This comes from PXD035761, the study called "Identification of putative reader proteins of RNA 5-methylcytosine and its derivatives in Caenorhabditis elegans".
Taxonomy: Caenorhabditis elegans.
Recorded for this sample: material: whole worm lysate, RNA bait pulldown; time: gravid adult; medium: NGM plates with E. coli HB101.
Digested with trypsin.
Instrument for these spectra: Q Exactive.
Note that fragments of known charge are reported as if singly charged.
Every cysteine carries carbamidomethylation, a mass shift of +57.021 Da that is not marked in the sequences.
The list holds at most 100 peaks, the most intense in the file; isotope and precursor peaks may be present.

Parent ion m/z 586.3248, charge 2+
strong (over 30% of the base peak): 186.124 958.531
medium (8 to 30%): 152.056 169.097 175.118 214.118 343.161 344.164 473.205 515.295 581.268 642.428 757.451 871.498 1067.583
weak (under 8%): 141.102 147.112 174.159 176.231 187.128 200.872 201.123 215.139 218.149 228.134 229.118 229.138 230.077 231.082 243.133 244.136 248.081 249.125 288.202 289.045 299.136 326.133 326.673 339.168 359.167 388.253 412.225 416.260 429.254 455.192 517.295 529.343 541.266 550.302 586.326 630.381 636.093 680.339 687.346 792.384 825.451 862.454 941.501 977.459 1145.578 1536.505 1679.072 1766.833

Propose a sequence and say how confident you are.
* NVSNDLLQLR 0.99

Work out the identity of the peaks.
175.12 y1, 186.12 a2, 187.13 a2 isotope, 201.12 int DL-CO, 214.12 b2, 229.12 int DL, 230.08 int ND, 231.08 int ND isotope, 288.20 y2, 343.16 int NDL, 416.26 y3, 529.34 y4, 586.33 precursor++, 642.43 y5, 757.45 y6, 871.50 y7, 941.50 y8-NH3, 958.53 y8

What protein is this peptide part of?
Fanconi anemia group I protein (CELE_D2030.3, P90790), residues 156 to 165.

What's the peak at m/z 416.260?
m/z 416.260, ion y3, the last 3 residues (QLR), charge 1+.

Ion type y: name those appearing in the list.
y1, y2, y3, y4, y5, y6, y7 and y8.